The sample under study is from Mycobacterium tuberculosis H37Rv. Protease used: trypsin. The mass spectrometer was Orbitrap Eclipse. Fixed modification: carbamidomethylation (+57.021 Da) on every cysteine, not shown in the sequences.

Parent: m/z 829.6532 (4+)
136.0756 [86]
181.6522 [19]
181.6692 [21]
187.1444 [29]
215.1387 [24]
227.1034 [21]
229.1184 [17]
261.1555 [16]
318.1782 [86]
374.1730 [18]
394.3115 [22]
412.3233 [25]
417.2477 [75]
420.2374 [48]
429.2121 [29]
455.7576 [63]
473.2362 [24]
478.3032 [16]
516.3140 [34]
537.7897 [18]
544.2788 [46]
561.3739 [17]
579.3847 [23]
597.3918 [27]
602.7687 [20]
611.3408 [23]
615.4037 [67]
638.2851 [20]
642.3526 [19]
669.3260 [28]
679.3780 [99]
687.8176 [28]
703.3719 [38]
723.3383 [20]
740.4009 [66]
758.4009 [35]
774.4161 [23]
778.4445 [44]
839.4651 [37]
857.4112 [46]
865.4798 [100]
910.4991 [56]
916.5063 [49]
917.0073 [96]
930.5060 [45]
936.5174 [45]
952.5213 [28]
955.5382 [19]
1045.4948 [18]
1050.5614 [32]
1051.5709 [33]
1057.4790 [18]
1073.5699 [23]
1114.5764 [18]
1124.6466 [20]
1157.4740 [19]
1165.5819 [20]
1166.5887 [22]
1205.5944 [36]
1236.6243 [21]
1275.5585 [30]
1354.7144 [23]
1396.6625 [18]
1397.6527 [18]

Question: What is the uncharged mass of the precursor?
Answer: (m/z − 1.00728) × 4 = 3314.584 Da.

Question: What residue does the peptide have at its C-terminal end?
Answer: Lysine [K].

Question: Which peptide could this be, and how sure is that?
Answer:
1. LTPEFVAPVVAYLCTEECADNASVYVVGGGK	very high, 99%

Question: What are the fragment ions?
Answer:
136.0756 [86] imm(Y)
181.6522 [19] unknown
181.6692 [21] unknown
187.1444 [29] a2
215.1387 [24] b2
227.1034 [21] unknown
229.1184 [17] unknown
261.1555 [16] y3
318.1782 [86] y4
374.1730 [18] internal PEF
394.3115 [22] unknown
412.3233 [25] unknown
417.2477 [75] y5
420.2374 [48] unknown
429.2121 [29] unknown
455.7576 [63] unknown
473.2362 [24] unknown
478.3032 [16] unknown
516.3140 [34] y6
537.7897 [18] unknown
544.2788 [46] internal PEFVA
561.3739 [17] unknown
579.3847 [23] unknown
597.3918 [27] unknown
602.7687 [20] unknown
611.3408 [23] unknown
615.4037 [67] unknown
638.2851 [20] unknown
642.3526 [19] unknown
669.3260 [28] unknown
679.3780 [99] y7
687.8176 [28] unknown
703.3719 [38] unknown
723.3383 [20] unknown
740.4009 [66] b7-18
758.4009 [35] b7
774.4161 [23] unknown
778.4445 [44] y8
839.4651 [37] unknown
857.4112 [46] unknown
865.4798 [100] y9
910.4991 [56] unknown
916.5063 [49] unknown
917.0073 [96] unknown
930.5060 [45] unknown
936.5174 [45] y10
952.5213 [28] unknown
955.5382 [19] unknown
1045.4948 [18] unknown
1050.5614 [32] y11
1051.5709 [33] y11 13C
1057.4790 [18] unknown
1073.5699 [23] unknown
1114.5764 [18] unknown
1124.6466 [20] b11
1157.4740 [19] unknown
1165.5819 [20] y12
1166.5887 [22] y12 13C
1205.5944 [36] unknown
1236.6243 [21] y13
1275.5585 [30] unknown
1354.7144 [23] unknown
1396.6625 [18] y14
1397.6527 [18] unknown
Likely co-fragmented peptide: GPLTDAEIEMM(+15.99)AVALVGAGEAVATR (3+, m/z 830.09): y7 703.3719, y8 774.4161, y10 930.5060, b12 1275.5585